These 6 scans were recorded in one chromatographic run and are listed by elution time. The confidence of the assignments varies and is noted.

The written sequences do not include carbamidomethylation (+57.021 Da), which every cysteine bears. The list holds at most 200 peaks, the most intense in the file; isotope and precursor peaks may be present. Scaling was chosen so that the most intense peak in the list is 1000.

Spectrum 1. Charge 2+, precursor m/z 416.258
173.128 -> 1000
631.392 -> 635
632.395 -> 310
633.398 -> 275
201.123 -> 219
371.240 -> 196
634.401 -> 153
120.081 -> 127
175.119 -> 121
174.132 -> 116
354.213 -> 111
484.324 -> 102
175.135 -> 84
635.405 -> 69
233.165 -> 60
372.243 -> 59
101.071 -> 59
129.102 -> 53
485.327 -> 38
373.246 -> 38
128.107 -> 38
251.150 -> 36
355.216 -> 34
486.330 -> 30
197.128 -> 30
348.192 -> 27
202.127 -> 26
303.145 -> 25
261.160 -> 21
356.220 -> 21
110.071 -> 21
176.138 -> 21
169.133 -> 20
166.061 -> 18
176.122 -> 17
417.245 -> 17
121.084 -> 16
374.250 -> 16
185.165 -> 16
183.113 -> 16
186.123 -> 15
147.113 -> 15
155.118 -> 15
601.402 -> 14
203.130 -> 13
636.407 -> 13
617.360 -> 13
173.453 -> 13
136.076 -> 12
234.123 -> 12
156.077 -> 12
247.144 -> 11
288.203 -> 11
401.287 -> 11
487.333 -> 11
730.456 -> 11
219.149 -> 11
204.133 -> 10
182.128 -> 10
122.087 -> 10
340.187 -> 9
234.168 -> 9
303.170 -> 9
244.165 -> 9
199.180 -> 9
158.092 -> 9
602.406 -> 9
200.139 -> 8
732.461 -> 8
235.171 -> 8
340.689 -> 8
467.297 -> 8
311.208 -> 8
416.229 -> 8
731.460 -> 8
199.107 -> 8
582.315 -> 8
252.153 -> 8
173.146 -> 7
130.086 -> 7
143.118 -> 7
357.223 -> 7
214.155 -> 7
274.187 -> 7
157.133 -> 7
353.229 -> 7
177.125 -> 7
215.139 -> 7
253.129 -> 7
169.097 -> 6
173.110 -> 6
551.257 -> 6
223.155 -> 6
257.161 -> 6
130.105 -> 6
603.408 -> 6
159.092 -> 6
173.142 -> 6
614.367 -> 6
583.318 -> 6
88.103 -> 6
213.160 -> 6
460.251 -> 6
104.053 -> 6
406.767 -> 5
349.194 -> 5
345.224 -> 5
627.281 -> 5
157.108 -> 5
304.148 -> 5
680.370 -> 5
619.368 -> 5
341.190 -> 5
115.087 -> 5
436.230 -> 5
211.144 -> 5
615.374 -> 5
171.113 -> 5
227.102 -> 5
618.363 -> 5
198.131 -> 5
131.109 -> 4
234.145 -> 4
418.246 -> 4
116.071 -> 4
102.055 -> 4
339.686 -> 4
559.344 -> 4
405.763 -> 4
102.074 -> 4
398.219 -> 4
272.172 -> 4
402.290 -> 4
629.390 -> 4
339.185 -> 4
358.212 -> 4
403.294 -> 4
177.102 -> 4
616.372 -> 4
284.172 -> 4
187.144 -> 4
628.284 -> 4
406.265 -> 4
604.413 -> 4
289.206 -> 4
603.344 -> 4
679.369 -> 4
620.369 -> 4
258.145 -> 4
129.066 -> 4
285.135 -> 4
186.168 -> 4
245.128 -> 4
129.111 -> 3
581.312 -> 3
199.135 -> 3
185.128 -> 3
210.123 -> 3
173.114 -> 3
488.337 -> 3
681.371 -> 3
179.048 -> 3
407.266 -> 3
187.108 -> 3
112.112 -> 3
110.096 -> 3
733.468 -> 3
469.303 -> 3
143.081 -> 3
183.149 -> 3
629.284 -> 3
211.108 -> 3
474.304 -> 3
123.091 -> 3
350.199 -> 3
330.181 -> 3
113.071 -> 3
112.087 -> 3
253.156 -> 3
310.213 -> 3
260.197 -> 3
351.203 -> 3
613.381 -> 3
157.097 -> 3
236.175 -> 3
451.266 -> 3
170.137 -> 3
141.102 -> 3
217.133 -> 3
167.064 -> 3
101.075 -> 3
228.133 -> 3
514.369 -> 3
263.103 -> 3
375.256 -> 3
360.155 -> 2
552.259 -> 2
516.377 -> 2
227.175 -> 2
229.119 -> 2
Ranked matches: no confident match

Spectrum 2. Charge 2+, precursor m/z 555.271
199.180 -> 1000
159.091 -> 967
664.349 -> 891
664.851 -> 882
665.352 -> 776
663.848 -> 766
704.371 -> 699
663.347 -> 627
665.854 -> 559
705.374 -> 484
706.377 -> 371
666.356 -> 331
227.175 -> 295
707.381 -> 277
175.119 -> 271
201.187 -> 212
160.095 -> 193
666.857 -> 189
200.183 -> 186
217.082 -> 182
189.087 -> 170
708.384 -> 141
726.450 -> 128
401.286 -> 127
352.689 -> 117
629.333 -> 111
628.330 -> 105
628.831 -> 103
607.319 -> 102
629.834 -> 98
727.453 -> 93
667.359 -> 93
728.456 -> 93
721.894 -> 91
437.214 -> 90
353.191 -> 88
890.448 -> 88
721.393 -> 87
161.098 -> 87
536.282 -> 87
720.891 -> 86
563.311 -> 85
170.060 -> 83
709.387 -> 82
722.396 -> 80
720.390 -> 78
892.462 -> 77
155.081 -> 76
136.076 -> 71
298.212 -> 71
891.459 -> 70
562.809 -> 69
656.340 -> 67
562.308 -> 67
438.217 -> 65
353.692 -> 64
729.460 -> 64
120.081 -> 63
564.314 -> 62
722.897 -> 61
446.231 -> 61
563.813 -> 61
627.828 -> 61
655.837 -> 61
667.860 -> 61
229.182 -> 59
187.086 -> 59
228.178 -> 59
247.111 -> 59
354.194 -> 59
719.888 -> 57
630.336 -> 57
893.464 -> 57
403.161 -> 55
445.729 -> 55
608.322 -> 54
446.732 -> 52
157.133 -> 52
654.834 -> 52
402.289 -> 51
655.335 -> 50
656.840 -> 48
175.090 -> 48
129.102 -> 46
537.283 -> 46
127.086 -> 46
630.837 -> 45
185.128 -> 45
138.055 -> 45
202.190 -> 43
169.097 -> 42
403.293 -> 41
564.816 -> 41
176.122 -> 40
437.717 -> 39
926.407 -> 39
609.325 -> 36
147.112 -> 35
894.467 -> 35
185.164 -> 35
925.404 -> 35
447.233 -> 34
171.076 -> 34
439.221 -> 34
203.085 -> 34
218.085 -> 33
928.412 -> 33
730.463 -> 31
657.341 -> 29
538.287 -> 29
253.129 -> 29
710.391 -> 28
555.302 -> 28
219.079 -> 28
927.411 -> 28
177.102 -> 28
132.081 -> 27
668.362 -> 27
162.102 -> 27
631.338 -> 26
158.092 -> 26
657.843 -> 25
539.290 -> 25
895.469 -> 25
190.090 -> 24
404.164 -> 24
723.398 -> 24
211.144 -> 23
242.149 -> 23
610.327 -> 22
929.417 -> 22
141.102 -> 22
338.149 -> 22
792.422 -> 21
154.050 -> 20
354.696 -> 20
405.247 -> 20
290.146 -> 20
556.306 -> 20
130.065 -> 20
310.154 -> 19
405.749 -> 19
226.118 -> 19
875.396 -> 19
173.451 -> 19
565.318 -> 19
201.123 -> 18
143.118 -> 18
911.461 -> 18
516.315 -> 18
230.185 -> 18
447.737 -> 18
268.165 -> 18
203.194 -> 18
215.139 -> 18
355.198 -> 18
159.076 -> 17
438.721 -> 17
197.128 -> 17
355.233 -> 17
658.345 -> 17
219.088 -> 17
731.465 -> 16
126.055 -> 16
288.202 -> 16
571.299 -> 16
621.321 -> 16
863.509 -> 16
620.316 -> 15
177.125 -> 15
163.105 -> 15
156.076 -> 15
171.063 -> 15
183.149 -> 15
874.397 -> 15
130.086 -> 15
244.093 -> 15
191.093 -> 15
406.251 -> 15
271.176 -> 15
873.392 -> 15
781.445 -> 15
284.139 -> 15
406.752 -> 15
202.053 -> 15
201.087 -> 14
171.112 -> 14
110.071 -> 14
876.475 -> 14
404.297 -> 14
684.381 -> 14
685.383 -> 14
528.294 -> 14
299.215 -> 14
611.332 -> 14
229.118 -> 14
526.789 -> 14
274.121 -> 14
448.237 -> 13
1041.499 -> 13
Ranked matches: no confident match
Several fragments fit a peptide of similar m/z: SEWPAVFDR (2+), giving 175.12 y1, 217.08 b2, 290.15 y2, 403.16 b3, 437.21 y3, 536.28 y4, 607.32 y5, 704.37 y6, 890.45 y7

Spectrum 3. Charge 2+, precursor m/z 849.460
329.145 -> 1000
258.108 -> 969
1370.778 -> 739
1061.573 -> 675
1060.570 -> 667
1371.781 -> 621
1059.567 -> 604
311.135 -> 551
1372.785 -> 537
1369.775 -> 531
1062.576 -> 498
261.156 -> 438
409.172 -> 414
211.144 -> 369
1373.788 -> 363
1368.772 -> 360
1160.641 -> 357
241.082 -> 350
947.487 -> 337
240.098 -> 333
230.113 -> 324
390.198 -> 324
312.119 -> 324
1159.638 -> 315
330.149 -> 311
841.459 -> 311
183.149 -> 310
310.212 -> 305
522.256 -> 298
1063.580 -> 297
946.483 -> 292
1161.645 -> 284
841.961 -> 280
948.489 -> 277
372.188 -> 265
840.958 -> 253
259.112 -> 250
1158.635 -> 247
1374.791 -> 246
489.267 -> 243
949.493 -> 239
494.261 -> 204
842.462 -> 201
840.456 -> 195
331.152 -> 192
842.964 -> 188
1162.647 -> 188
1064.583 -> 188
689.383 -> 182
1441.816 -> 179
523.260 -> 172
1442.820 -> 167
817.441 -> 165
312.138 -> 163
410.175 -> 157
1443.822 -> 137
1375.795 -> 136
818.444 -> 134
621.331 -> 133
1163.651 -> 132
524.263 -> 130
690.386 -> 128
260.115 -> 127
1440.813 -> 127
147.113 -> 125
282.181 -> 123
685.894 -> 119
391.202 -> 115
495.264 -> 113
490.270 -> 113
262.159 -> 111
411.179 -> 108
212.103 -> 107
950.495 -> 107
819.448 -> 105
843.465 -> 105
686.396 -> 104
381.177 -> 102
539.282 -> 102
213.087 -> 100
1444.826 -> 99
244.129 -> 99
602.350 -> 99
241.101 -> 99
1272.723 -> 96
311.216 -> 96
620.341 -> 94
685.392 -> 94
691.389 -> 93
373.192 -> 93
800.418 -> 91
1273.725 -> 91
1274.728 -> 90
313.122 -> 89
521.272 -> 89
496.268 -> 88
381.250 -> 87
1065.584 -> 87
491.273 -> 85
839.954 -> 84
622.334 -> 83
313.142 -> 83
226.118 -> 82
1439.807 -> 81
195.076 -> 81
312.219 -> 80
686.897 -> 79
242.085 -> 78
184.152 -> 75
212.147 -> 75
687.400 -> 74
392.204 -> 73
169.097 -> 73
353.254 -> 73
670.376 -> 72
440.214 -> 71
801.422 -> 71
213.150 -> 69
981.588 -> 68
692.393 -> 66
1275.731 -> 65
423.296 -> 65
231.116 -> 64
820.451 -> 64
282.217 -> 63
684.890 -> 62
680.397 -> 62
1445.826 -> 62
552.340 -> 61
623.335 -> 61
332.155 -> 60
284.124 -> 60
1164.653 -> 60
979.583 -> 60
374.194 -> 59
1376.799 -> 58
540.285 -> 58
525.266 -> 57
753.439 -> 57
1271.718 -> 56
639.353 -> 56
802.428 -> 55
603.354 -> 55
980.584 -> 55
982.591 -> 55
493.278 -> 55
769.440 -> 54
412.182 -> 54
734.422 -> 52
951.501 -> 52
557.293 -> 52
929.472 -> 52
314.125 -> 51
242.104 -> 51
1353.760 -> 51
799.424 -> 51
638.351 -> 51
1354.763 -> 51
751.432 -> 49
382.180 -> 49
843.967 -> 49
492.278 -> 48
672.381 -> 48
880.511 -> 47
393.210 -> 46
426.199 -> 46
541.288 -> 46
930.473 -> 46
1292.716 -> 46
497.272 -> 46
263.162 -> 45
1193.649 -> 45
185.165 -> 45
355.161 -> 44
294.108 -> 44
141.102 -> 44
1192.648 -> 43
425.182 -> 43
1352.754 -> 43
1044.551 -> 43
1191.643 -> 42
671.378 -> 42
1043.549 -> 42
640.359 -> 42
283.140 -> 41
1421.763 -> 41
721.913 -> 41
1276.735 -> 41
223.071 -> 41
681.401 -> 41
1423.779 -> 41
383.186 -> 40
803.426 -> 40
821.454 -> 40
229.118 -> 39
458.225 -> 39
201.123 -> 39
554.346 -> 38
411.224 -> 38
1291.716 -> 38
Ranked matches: unknown

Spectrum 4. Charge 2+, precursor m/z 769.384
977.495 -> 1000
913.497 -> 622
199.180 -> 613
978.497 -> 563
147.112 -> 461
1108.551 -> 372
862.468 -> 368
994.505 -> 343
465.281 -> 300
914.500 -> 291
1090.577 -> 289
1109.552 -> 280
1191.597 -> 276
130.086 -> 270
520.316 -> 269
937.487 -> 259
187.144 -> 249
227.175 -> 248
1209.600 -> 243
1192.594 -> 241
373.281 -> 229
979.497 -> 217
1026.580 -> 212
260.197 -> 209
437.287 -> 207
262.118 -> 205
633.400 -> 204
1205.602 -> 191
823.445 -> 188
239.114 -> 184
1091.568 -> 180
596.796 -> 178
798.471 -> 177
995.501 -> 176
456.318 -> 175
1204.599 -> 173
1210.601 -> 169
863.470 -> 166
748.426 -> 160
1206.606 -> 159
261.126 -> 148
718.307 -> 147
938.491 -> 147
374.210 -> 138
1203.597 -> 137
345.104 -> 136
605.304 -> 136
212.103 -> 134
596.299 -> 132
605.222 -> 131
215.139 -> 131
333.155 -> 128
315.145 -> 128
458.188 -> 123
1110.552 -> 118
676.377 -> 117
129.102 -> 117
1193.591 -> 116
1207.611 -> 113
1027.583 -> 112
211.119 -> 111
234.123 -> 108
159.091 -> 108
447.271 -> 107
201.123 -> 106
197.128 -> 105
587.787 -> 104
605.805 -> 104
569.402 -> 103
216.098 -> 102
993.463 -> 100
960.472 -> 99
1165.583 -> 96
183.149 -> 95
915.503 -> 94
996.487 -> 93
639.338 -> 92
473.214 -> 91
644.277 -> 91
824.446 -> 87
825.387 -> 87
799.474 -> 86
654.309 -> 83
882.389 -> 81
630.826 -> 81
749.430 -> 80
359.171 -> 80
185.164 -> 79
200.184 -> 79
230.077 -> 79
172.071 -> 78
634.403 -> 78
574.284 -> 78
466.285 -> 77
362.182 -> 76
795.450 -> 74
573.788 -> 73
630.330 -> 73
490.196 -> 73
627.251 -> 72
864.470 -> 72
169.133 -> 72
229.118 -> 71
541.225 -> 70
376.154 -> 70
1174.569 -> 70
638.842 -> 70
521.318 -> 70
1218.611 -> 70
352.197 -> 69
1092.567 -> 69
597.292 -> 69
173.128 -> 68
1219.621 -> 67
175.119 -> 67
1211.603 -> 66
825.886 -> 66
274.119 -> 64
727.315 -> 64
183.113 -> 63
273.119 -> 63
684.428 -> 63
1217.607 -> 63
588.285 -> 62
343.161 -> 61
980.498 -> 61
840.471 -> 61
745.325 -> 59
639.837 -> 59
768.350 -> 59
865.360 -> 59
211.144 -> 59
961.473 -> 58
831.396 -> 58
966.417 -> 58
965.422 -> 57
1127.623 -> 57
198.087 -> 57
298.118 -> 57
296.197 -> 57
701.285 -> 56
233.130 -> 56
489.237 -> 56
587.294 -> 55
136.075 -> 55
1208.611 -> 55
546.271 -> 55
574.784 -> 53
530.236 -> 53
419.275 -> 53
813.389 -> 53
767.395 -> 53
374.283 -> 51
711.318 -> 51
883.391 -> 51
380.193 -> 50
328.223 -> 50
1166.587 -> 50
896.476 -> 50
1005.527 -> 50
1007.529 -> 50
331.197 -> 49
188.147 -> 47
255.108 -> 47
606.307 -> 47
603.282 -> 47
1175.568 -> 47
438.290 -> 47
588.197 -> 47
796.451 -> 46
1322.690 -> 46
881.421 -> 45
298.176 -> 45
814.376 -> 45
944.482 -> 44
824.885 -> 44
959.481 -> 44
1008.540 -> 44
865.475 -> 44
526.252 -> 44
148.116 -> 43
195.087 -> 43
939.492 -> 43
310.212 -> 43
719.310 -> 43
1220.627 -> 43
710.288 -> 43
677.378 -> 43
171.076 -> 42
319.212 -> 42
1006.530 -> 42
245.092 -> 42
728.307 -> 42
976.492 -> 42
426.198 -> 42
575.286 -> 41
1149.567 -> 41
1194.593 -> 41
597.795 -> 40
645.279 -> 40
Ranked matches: unidentified

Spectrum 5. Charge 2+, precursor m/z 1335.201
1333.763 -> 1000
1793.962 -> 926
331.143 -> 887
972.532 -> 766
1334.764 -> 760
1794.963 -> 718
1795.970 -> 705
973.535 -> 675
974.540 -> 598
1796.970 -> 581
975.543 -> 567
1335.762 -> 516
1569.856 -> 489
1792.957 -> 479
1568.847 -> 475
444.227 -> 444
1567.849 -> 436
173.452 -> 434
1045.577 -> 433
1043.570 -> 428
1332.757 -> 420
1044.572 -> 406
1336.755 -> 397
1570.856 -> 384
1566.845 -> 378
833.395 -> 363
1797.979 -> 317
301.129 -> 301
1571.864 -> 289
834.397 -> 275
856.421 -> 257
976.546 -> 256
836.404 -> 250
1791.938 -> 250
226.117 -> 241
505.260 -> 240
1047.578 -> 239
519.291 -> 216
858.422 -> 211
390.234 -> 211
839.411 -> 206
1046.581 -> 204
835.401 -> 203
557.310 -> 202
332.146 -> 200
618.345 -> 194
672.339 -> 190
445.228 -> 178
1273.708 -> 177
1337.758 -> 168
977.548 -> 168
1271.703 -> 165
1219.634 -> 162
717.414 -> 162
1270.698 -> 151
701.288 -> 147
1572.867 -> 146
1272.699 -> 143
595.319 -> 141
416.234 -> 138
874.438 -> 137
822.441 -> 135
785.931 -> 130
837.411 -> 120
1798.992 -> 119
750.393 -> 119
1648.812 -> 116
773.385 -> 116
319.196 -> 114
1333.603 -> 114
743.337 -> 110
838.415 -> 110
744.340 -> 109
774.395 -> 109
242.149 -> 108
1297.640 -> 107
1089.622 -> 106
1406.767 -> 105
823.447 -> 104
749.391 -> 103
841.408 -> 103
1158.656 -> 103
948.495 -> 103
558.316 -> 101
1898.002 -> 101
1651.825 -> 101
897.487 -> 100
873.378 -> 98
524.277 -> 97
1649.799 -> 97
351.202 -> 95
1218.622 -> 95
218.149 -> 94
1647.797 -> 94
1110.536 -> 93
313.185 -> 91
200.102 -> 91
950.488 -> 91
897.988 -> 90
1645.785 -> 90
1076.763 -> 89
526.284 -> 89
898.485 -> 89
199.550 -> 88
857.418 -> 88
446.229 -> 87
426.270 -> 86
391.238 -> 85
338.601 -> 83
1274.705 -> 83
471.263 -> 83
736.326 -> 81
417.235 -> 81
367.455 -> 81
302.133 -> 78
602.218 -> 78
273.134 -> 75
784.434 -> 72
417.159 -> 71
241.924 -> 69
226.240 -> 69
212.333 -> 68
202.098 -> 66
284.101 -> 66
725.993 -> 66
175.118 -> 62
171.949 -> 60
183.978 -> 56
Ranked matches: no peptide assigned

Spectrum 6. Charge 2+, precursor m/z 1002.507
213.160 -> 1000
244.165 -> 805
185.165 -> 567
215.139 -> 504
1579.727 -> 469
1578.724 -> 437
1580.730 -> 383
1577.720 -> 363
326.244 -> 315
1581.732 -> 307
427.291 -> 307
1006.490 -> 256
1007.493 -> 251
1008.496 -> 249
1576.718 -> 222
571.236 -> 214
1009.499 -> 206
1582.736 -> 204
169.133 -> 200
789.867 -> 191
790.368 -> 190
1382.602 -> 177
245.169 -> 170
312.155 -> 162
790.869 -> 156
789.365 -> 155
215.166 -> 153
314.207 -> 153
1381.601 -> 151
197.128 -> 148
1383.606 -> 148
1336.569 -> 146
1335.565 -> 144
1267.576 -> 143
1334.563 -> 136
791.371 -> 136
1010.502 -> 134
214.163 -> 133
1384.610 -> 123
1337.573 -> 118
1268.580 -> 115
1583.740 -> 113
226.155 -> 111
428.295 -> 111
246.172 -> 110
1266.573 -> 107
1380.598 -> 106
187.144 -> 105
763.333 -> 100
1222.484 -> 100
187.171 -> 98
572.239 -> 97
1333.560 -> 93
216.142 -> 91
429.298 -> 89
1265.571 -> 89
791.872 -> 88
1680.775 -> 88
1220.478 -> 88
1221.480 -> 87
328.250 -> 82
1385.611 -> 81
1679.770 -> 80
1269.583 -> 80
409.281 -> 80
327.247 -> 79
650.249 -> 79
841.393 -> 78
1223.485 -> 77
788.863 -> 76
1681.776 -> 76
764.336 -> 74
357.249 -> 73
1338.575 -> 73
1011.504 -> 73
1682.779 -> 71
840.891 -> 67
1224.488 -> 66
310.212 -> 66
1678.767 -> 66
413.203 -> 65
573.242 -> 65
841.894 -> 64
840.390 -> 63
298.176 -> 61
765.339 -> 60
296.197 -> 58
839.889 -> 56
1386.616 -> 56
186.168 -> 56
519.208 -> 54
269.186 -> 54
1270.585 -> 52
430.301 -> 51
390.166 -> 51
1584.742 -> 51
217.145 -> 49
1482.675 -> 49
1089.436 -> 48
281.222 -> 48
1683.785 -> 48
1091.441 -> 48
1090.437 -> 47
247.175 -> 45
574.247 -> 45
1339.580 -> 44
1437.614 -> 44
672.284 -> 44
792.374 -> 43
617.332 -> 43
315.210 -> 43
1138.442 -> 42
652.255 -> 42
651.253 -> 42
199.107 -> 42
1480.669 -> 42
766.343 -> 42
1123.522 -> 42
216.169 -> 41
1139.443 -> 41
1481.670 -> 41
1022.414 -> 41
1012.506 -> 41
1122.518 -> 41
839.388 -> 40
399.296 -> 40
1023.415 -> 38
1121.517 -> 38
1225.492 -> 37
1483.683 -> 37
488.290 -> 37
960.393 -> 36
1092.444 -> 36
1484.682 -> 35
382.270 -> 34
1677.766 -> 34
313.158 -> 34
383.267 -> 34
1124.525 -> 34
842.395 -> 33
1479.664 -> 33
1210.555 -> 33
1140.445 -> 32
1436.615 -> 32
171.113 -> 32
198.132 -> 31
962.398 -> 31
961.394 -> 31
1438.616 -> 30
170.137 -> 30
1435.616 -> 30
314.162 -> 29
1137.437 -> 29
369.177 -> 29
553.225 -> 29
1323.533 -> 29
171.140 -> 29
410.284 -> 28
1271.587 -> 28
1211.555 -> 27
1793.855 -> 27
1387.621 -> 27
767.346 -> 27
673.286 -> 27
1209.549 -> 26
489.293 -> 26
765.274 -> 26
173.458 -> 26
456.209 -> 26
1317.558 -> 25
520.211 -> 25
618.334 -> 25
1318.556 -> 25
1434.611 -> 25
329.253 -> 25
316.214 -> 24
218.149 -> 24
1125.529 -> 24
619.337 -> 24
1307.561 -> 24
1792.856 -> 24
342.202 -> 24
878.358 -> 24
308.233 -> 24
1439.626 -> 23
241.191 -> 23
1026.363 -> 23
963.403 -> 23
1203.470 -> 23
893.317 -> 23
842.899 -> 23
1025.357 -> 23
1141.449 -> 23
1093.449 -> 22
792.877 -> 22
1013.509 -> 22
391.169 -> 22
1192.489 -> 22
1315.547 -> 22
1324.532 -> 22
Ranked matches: unidentified

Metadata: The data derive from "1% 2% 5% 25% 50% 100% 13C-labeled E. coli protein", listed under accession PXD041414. Biological source: Escherichia coli. Escherichia coli was grown in M9 medium with glucose at several 13C atom abundances (natural abundance up to 99%) to provide partially labelled proteomes for developing and testing Aerith, a software tool that simulates and visualises isotopic envelopes of labelled peptides and metabolites. A few 50% runs were re-acquired with different precursor isolation windows. Experimental condition: material: cells; medium: M9 minimal medium with glucose; extract: TCA-acetone protein extract, FASP tryptic digest; treatment: 13C-glucose labelling; dose: 5% 13C atom abundance. Digestion of the proteins employed trypsin. MS instrument: Orbitrap Fusion | fragmentation: HCD.